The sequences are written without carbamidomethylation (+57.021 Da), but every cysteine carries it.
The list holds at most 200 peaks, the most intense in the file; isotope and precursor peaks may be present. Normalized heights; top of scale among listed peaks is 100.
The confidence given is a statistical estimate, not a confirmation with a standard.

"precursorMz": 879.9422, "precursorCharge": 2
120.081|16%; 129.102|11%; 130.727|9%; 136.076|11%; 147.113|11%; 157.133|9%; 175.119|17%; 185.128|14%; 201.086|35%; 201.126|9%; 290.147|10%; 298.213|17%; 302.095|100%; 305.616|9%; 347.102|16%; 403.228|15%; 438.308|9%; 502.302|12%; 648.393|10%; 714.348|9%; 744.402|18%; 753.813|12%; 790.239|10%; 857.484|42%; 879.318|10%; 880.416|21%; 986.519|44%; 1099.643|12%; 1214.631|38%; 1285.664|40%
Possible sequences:
1) AELCADLELNQVIDR [very strong, 99%]
Chemical formula: C73H123N21O27S
Monoisotopic mass: 1757.8618 Da
Error: +4.6 ppm
Matched intensity: 50%
Backbone bonds with an ion: 10 of 14
Taxon: Arabidopsis thaliana
Order not fixed by the main ion series: A1-E2, L3-C4, D6-L7, N10-Q11
Peak identities:
175.119 → y1
201.086 → b2
290.147 → y2
347.102 → int(CAD)
403.228 → y3
502.302 → y4
714.348 → y12-H2O²⁺
744.402 → y6
857.484 → y7
986.519 → y8
1214.631 → y10
1285.664 → y11

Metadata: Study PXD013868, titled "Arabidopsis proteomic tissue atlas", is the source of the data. The sample originates from Arabidopsis thaliana. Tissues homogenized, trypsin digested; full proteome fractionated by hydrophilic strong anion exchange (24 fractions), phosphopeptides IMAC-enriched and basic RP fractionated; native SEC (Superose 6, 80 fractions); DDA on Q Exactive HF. Sample conditions: strain: Columbia-0; genotype: wild type. Cleaved with trypsin. The fragmentation method was HCD, and the measurements were made on Q Exactive HF.